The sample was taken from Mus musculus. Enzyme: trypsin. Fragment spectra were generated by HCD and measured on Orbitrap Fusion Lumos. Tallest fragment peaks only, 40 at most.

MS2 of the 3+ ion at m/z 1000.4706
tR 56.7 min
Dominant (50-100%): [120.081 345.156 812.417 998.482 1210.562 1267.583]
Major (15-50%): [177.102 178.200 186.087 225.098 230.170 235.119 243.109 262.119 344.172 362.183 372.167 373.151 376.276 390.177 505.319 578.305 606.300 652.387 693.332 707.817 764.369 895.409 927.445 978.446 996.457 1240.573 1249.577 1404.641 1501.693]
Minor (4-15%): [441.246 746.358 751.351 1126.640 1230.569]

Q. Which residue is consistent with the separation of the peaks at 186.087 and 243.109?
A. The two peaks differ by 57.022; this matches glycine (G), residue mass 57.021.

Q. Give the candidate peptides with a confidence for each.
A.
1) QGGFLPGGGSLHSAMTPHGPDADC[Carbamidomethyl]FEK[TMT6plex] (99%)

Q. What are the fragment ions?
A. 120.081 (F immonium), 186.087 (b2), 225.098 (b3-18), 230.170 (tag ion), 235.119 (int(PH)), 243.109 (b3), 262.119 (int(GGF)), 362.183 (a4), 372.167 (b4-18), 373.151 (b4-17), 376.276 (y1), 390.177 (b4), 505.319 (y2), 652.387 (y3), 751.351 (y11^2), 812.417 (y4), 927.445 (y5), 998.482 (y6), 1210.562 (y8), 1240.573 (y22-17^2), 1267.583 (y9), 1404.641 (y10), 1501.693 (y11)

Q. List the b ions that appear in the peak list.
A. b2, b3 and b4.

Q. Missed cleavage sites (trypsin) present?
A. Missed sites: 0.

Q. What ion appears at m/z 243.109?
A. The signal at m/z 243.109 is annotated b3: the first 3 residues (QGG), charge 1+.

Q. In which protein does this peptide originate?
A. Homogentisate 1,2-dioxygenase (Hgd, O09173), residues 354 to 380.